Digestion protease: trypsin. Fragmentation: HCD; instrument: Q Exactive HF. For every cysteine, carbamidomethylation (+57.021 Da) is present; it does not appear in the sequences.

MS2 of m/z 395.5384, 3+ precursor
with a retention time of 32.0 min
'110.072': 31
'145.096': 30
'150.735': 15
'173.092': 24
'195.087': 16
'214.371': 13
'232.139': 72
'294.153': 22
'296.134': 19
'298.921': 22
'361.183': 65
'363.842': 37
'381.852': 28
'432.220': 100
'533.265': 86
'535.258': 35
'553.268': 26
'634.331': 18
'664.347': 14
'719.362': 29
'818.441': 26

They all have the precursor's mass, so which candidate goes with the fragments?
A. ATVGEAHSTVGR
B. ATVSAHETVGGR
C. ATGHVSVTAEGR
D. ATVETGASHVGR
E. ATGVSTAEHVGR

(C)
Match counts for b and y ions: 2 for A, 2 for B, 8 for C, 2 for D and 2 for E.

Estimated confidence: 99%
Assignments:
| m/z | ion |
|---|---|
| 110.072 | immonium H |
| 145.096 | a2 |
| 173.092 | b2 |
| 195.087 | internal GH |
| 232.139 | y2 |
| 294.153 | internal GHV |
| 296.134 | internal TGH |
| 361.183 | y3 |
| 432.220 | y4 |
| 533.265 | y5 |
| 535.258 | b6-H2O |
| 553.268 | b6 |
| 634.331 | b7-H2O |
| 719.362 | y7 |
| 818.441 | y8 |